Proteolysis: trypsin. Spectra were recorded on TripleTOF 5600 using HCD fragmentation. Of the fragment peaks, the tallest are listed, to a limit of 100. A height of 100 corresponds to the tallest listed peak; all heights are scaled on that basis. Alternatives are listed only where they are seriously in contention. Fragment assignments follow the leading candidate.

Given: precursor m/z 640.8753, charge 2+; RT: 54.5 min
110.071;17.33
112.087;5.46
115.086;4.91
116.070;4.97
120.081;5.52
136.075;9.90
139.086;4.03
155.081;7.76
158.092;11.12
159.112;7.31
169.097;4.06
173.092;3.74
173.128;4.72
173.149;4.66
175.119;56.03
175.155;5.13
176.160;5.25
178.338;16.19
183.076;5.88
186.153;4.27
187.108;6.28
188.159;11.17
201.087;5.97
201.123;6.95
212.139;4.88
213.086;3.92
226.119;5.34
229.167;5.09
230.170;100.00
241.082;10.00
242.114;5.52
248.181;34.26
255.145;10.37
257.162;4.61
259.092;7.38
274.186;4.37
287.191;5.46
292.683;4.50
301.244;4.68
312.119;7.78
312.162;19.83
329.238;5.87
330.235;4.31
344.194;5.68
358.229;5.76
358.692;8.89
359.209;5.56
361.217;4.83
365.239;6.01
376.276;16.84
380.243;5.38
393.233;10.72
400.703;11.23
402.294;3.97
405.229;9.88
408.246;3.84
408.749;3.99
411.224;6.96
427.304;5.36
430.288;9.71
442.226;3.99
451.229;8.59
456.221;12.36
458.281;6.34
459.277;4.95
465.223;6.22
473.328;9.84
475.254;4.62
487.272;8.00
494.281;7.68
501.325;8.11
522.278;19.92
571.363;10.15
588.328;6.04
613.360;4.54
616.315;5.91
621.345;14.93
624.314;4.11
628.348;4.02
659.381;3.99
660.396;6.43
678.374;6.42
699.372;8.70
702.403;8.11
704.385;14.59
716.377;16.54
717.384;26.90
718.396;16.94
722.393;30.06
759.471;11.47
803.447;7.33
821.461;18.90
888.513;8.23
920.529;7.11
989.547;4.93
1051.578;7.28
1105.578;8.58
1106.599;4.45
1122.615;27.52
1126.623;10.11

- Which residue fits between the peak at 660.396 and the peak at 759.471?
  gap=99.075; residue=valine (V); residue mass=99.068

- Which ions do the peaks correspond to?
  y1+ +R (175.12) | y2+ +V (274.19) | y3+ +S (361.22) | y6+ +TVV (660.40) | y7+ +V (759.47) | y7++ (380.24) | y8+ +E (888.51) | b1+ +(+229.16)-Y (393.23) | b2+ +E (522.28) | b3+ +V (621.35) | b4+ +T (722.39) | b5+ +V (821.46) | b6+ +V (920.53) | y1-NH3+ (158.09) | y2-NH3+ (257.16) | y3-NH3+ (344.19) | b4-H2O+ (704.39) | b5-H2O+ (803.45) | b7-H2O+ (989.55) | a1+ (365.24) | a2+ (494.28) | immonium R-NH3 (112.09) | immonium Y (136.08) | cleaved tag (230.17)

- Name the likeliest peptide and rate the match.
  #1 (+229.16)-YEVTVVSVR, probability 0.99

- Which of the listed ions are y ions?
  y1, y2, y3, y6, y7 and y8.